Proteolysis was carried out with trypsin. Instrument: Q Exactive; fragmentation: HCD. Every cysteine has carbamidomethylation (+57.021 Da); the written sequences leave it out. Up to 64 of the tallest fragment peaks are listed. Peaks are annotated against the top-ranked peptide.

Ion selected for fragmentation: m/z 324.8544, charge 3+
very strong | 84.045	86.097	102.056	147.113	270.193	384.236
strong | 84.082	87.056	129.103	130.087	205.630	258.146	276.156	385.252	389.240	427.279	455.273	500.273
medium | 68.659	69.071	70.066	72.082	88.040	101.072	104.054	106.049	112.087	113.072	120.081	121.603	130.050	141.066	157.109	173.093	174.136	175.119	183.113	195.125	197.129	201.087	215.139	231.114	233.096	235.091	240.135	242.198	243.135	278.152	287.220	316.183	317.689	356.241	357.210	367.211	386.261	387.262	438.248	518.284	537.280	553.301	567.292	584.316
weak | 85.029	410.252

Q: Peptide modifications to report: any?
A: No, nothing to report.

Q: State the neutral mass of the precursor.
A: The calculation (m/z − 1.00728) × 3 returns 971.541 Da.

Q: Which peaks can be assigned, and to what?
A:
ion	m/z
y1 +K	147.113
y2 +E	276.156
y3 +I	389.240
y3²⁺	195.125
y4 +E	518.284
b2 +RI	270.193
b3 +N	384.236
b4 +A	455.273
b5 +E	584.316
y1-H2O	129.103
y1-NH3	130.087
y2-H2O	258.146
y4-H2O	500.273
b3-NH3	367.211
b4-NH3	438.248
b5-NH3	567.292
a2	242.198
a3	356.241
a4	427.279
int. AE-CO	173.093
int. AE	201.087
int. EI-CO	215.139
int. EI	243.135
E-H2O immonium	84.045
K-NH3 immonium	84.082
L/I immonium	86.097
N immonium	87.056
E immonium	102.056
R-NH3 immonium	112.087

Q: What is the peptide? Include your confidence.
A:
1) RINAEIEK (0.99)

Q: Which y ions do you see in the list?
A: y1, y2, y3 and y4.

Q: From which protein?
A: Guanine nucleotide-binding protein subunit alpha-11 (Gna11, P21278), residues 20 to 27.